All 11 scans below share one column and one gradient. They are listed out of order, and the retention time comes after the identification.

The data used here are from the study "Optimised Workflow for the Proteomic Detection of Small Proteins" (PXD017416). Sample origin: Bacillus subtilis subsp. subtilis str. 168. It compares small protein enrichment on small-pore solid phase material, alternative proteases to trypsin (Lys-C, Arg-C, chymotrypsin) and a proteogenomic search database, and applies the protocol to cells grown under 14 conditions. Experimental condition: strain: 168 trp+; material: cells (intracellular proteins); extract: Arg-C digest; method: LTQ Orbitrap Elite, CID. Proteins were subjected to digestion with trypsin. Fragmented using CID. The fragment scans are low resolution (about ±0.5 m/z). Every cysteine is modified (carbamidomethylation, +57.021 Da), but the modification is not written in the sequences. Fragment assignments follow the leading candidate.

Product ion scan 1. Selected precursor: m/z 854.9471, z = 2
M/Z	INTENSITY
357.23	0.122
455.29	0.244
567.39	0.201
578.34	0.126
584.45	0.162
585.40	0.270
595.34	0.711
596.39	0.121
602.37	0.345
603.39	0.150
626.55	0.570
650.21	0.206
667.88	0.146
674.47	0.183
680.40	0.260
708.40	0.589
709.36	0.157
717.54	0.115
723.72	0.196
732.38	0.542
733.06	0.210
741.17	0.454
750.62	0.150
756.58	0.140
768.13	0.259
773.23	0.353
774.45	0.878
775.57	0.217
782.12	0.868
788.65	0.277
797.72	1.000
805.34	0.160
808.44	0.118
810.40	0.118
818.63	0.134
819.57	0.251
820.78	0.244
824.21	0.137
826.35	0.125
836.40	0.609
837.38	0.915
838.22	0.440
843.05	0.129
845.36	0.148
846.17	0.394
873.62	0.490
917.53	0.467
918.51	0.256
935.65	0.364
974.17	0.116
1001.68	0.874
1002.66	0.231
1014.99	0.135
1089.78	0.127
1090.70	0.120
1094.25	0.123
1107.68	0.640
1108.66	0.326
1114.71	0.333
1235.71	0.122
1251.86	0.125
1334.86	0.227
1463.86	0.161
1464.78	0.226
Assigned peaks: 357.23 is y3-H2O; 567.39 is a5; 578.34 is b5-NH3; 584.45 is y5-H2O; 585.40 is y5-NH3; 595.34 is b5; 596.39 is b5 M+1; 602.37 is y5; 603.39 is y5 M+1; 626.55 is y11²⁺; 680.40 is a6; 708.40 is b6; 709.36 is b6 M+1; 717.54 is y6; 741.17 is y13²⁺; 774.45 is y7; 775.57 is y7 M+1; 782.12 is b14²⁺; 797.72 is y14²⁺; 818.63 is b7-H2O; 819.57 is b7-NH3; 836.40 is b7; 846.17 is parent-H2O²⁺; 873.62 is y8; 917.53 is b8-H2O; 935.65 is b8; 1001.68 is y9; 1002.66 is y9 M+1; 1107.68 is b10; 1108.66 is b10 M+1; 1114.71 is y10; 1235.71 is b11; 1251.86 is y11; 1334.86 is b12; 1463.86 is b13
Interpretation: DINDHLKVGDQVEVK
Posterior probability: 0.99
RT (min): 27.6

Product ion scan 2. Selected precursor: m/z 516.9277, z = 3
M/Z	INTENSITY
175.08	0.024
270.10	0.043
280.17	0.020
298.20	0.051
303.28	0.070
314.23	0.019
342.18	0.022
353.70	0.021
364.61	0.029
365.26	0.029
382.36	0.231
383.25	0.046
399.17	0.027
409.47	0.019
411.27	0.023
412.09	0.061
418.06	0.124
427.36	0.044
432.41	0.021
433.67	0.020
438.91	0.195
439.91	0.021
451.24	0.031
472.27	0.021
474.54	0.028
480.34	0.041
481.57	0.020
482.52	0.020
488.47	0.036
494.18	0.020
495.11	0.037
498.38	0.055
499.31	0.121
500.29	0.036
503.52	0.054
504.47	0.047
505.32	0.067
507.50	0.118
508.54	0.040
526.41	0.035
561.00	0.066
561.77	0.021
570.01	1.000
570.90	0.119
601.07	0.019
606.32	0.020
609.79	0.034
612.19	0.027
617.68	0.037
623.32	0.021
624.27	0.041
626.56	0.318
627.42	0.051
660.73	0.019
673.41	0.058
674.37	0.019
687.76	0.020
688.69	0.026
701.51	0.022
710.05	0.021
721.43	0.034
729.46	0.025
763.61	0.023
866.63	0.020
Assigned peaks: 175.08 is y1; 298.20 is b2; 303.28 is y2; 382.36 is y6²⁺; 411.27 is b3; 418.06 is y10³⁺; 432.41 is y3; 438.91 is y7²⁺; 526.41 is b4; 570.01 is y9²⁺; 626.56 is y10²⁺; 673.41 is b5; 674.37 is b5 M+1; 763.61 is y6
Interpretation: [-17.0265]-QWIDFIGHHEKR
Posterior probability: 0.99
RT (min): 37.4

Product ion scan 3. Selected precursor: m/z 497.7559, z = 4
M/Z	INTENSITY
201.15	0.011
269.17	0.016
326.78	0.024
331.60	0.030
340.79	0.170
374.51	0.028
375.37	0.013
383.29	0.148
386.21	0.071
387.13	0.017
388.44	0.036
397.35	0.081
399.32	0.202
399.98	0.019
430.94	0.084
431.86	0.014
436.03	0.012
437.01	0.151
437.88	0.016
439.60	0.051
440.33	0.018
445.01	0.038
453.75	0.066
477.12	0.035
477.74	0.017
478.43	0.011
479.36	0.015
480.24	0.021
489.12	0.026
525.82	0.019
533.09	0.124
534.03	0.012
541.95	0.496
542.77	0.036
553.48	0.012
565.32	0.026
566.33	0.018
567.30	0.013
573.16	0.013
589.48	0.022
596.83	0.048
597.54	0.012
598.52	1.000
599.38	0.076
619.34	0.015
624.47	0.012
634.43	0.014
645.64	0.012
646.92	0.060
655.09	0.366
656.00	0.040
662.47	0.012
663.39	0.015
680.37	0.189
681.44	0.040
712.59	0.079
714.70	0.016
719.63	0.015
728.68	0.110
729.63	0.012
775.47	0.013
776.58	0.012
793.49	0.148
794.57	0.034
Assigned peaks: 340.79 is b6²⁺; 386.21 is y3; 387.13 is y3 M+1; 397.35 is b7²⁺; 399.32 is y9³⁺; 437.01 is y10³⁺; 453.75 is b8²⁺; 533.09 is y4 or y8-H2O²⁺; 541.95 is y8²⁺; 565.32 is b5; 598.52 is y9²⁺; 646.92 is b11²⁺; 655.09 is y10²⁺; 680.37 is b6; 681.44 is b6 M+1; 712.59 is y11²⁺; 728.68 is b12²⁺; 793.49 is b7; 794.57 is b7 M+1
Interpretation: SLHNLDILEKEYFNRP
Posterior probability: 0.99
RT (min): 39.2

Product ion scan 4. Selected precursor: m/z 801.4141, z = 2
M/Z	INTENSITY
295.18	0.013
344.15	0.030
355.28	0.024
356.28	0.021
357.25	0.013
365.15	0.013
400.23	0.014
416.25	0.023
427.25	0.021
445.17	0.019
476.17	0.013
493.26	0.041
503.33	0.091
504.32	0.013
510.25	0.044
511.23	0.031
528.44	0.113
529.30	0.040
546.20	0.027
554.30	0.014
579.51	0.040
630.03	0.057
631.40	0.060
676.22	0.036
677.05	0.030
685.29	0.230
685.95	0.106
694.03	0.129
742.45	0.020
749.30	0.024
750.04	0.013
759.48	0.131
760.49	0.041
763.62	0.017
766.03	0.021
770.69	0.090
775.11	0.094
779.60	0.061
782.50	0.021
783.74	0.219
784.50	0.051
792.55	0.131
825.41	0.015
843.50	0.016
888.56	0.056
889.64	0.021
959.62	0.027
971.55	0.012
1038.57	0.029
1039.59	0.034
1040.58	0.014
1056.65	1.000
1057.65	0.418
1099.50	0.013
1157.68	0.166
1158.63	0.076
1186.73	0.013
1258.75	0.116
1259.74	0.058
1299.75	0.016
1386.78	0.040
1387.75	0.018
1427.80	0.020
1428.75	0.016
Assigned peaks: 344.15 is b3; 416.25 is y3; 427.25 is b4-H2O; 503.33 is y4; 504.32 is y4 M+1; 546.20 is b5; 579.51 is y10²⁺; 630.03 is y11²⁺; 631.40 is y5; 694.03 is y12²⁺; 759.48 is y6; 760.49 is y6 M+1; 792.55 is parent-H2O²⁺; 825.41 is b8-H2O; 888.56 is y7; 889.64 is y7 M+1; 959.62 is y8; 1038.57 is y9-H2O; 1039.59 is y9-NH3; 1040.58 is y9-NH3 M+1; 1056.65 is y9; 1057.65 is y9 M+1; 1157.68 is y10; 1258.75 is y11; 1259.74 is y11 M+1; 1386.78 is y12; 1387.75 is y12 M+1; 1427.80 is b13; 1428.75 is b13 M+1
Interpretation: SQQTTPAEQKSLQR
Posterior probability: 0.99
RT (min): 10.7

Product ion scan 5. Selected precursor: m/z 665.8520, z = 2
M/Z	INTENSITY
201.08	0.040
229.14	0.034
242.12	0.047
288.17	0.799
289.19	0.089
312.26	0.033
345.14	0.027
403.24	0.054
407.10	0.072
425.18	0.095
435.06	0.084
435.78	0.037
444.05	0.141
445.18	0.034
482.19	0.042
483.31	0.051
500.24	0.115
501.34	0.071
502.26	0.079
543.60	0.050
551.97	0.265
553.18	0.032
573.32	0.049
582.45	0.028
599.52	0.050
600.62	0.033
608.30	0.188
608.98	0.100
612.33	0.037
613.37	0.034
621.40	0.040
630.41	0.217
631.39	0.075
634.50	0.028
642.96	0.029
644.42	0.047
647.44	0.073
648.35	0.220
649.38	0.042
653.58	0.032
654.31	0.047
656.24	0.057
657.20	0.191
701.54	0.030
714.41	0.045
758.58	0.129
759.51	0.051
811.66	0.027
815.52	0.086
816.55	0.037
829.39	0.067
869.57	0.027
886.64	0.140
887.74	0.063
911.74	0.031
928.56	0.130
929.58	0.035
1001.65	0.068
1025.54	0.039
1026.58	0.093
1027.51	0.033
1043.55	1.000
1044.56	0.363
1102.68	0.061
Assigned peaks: 201.08 is a2; 229.14 is b2; 288.17 is y2; 312.26 is b3-H2O; 403.24 is y3; 435.06 is y7-H2O²⁺; 444.05 is y7²⁺; 502.26 is y4; 551.97 is y9²⁺; 573.32 is b5; 608.30 is y10²⁺; 612.33 is y5-H2O; 630.41 is y5; 631.39 is y5 M+1; 657.20 is parent-H2O²⁺; 701.54 is b6; 758.58 is y6; 759.51 is y6 M+1; 829.39 is b7; 869.57 is y7-NH3; 886.64 is y7; 887.74 is y7 M+1; 928.56 is b8; 929.58 is b8 M+1; 1001.65 is y8; 1025.54 is b9-H2O; 1026.58 is b9-NH3; 1027.51 is b9-NH3 M+1; 1043.55 is b9; 1044.56 is b9 M+1; 1102.68 is y9
Interpretation: DITDQKQVDIR
Posterior probability: 0.99
RT (min): 23.0

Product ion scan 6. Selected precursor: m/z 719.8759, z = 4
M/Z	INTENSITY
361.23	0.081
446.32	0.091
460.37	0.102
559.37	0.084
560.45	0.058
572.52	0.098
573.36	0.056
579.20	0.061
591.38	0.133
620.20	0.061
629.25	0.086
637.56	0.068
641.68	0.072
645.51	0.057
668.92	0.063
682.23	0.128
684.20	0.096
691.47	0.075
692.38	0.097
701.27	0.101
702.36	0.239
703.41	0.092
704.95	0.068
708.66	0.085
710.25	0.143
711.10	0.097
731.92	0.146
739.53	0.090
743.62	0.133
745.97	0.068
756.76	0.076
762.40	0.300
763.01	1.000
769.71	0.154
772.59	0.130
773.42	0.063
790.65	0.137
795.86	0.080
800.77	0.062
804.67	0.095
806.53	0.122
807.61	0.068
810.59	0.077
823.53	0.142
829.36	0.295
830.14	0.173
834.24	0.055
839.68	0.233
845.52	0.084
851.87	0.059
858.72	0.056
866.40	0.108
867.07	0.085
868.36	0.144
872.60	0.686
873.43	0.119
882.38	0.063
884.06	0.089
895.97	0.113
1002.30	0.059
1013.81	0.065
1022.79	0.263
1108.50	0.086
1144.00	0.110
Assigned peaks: 361.23 is y3 or b3; 460.37 is y4 or b4; 591.38 is y5; 682.23 is b19³⁺; 692.38 is b13²⁺; 702.36 is y6-H2O; 703.41 is y6-H2O M+1; 763.01 is b21³⁺; 790.65 is b15²⁺; 806.53 is y22³⁺ or b22³⁺; 839.68 is y23³⁺ or b23³⁺; 1022.79 is b19²⁺; 1144.00 is b21²⁺
Interpretation: MKTVKVNIVTPDGPVYDADIEMVSVR
Posterior probability: 0.99
RT (min): 48.0

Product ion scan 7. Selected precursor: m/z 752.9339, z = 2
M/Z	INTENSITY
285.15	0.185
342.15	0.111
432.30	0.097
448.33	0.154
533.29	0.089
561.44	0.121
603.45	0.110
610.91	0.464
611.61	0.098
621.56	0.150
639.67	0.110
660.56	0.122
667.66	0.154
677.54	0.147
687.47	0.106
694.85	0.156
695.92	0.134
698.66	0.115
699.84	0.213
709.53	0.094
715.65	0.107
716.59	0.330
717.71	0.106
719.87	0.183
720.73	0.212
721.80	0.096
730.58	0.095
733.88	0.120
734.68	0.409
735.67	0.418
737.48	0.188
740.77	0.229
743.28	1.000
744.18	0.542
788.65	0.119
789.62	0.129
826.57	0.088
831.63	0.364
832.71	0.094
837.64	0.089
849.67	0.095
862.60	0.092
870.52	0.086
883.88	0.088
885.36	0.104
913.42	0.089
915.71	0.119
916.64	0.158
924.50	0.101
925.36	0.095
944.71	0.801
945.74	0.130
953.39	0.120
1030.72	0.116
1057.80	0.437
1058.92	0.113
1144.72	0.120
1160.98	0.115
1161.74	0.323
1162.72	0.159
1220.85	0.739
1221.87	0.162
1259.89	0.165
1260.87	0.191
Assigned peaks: 285.15 is b3; 448.33 is b4; 561.44 is b5; 603.45 is y5; 610.91 is y10²⁺; 667.66 is y11²⁺; 716.59 is y6; 717.71 is y6 M+1; 789.62 is b7; 831.63 is y7; 832.71 is y7 M+1; 944.71 is y8; 945.74 is y8 M+1; 1030.72 is b9; 1057.80 is y9; 1058.92 is y9 M+1; 1220.85 is y10; 1221.87 is y10 M+1; 1259.89 is b11
Interpretation: NGIYIIDLQKTVK
Posterior probability: 0.99
RT (min): 37.8

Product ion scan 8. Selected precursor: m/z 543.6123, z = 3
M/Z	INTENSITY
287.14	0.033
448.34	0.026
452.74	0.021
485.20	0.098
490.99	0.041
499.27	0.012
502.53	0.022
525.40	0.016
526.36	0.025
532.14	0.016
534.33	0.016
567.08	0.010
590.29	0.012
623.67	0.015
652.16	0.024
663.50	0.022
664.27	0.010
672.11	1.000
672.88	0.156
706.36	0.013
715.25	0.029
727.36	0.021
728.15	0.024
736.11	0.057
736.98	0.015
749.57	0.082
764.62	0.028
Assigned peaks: 287.14 is b3; 452.74 is y7²⁺; 485.20 is y12-H2O³⁺; 502.53 is y8²⁺; 672.11 is y11²⁺; 728.15 is b13²⁺; 736.11 is y12²⁺; 764.62 is y13²⁺
Interpretation: TGQPLEVIERDTDR
Posterior probability: 0.99
RT (min): 30.0

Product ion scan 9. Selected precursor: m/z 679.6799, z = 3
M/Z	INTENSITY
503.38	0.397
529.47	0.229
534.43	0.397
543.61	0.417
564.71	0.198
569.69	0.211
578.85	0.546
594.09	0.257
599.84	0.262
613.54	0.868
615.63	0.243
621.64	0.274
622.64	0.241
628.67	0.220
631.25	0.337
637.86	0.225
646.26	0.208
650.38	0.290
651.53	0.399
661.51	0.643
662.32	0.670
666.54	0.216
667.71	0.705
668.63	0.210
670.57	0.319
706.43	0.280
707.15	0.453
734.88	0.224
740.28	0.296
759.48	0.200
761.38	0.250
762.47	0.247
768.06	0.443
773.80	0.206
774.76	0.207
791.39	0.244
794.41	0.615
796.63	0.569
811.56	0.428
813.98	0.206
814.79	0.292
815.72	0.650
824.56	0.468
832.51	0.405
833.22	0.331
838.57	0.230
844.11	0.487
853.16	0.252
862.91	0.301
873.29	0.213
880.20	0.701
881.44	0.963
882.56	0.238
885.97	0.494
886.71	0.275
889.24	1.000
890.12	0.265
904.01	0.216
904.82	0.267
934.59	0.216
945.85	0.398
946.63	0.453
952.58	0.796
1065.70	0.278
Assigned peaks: 503.38 is y4 or b5; 543.61 is b10²⁺; 578.85 is b11²⁺; 631.25 is y5; 768.06 is y13²⁺ or b14²⁺; 794.41 is y6; 824.56 is b15²⁺; 881.44 is y7; 882.56 is y7 M+1; 889.24 is b16²⁺; 952.58 is y8; 1065.70 is y9
Interpretation: KDTGTIQDLLASYQLENK
Posterior probability: 0.99
RT (min): 47.5

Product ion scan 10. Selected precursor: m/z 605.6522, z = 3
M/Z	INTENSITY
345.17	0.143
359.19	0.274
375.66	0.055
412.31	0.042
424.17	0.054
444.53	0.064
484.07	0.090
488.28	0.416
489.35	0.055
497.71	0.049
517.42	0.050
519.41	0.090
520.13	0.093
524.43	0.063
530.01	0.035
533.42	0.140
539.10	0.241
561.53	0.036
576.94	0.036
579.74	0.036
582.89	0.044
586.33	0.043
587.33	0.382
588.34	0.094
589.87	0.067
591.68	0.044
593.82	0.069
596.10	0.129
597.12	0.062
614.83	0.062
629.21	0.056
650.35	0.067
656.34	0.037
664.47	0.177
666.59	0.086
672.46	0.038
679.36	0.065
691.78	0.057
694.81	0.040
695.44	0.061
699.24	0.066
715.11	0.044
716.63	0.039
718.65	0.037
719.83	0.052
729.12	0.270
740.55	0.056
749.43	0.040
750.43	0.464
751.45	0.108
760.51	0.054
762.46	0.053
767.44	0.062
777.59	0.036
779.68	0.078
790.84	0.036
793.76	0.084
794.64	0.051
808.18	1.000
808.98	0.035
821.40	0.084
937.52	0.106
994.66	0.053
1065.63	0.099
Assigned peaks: 359.19 is y3; 488.28 is y4; 489.35 is y4 M+1; 520.13 is y13³⁺; 533.42 is b10²⁺; 539.10 is y14³⁺; 587.33 is y5; 588.34 is y5 M+1; 614.83 is b11²⁺; 664.47 is b12²⁺; 666.59 is y11²⁺; 729.12 is b13²⁺; 750.43 is y6; 751.45 is y6 M+1; 767.44 is b7; 777.59 is b14²⁺; 808.18 is y14²⁺; 821.40 is y7; 994.66 is b9; 1065.63 is b10
Interpretation: SIGPEPWKVAYVEPSR
Posterior probability: 0.99
RT (min): 36.1

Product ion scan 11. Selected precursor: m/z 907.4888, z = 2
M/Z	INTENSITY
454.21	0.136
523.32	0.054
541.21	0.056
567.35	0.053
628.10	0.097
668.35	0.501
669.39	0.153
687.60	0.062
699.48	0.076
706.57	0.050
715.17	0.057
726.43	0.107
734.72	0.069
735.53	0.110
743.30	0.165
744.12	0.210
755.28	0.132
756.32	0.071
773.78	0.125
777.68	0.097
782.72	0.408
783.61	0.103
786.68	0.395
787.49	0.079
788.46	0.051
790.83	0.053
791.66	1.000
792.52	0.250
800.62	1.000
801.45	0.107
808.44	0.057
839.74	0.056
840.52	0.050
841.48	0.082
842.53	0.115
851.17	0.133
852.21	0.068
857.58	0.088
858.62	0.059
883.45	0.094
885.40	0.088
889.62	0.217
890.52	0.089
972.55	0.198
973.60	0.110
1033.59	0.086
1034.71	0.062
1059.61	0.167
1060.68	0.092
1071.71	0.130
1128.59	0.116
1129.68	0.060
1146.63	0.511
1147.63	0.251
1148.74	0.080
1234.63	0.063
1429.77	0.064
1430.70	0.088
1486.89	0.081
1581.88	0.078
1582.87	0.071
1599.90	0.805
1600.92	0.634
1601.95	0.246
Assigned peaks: 668.35 is y7; 669.39 is y7 M+1; 726.43 is b6-NH3; 743.30 is b6; 744.12 is b15²⁺; 755.28 is y8; 756.32 is y8 M+1; 800.62 is b7; 801.45 is b7 M+1; 842.53 is y9; 851.17 is y17²⁺; 883.45 is b8-H2O; 972.55 is b9; 973.60 is b9 M+1; 1059.61 is b10; 1060.68 is b10 M+1; 1071.71 is y12; 1128.59 is b11-H2O; 1146.63 is b11; 1147.63 is b11 M+1; 1234.63 is y13; 1429.77 is b14; 1486.89 is b15; 1581.88 is b16-H2O; 1599.90 is b16; 1600.92 is b16 M+1
Interpretation: IPLKQYGTASSPGEGLPV
Posterior probability: 0.99
RT (min): 35.3